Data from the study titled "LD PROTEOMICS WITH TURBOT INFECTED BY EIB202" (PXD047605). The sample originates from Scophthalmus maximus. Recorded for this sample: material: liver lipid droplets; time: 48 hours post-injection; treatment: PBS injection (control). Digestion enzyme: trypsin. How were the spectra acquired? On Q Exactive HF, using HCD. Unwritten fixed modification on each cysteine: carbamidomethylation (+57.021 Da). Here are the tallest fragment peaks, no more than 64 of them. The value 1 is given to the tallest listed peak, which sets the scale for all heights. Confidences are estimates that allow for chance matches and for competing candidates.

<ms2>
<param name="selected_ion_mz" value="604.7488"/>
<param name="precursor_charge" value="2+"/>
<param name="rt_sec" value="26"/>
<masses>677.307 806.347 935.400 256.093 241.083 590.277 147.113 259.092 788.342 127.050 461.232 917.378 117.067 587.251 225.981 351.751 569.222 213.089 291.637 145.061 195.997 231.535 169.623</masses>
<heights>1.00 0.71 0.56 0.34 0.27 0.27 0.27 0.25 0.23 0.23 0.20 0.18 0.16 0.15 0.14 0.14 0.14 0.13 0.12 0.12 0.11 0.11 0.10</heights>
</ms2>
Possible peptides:
  GSEEESEDQAK 99%
Modifications: none
Chemical formula: C46H73N13O25
Calculated mass: 1207.4841 Da
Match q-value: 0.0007
Peaks accounted for:
| m/z | ion |
|---|---|
| 117.067 | a2 |
| 127.050 | b2-H2O |
| 145.061 | b2 |
| 147.113 | y1 |
| 241.083 | int. EE-H2O |
| 256.093 | b3-H2O |
| 259.092 | int. EE |
| 461.232 | y4 |
| 590.277 | y5 |
| 677.307 | y6 |
| 788.342 | y7-H2O |
| 806.347 | y7 |
| 917.378 | y8-H2O |
| 935.400 | y8 |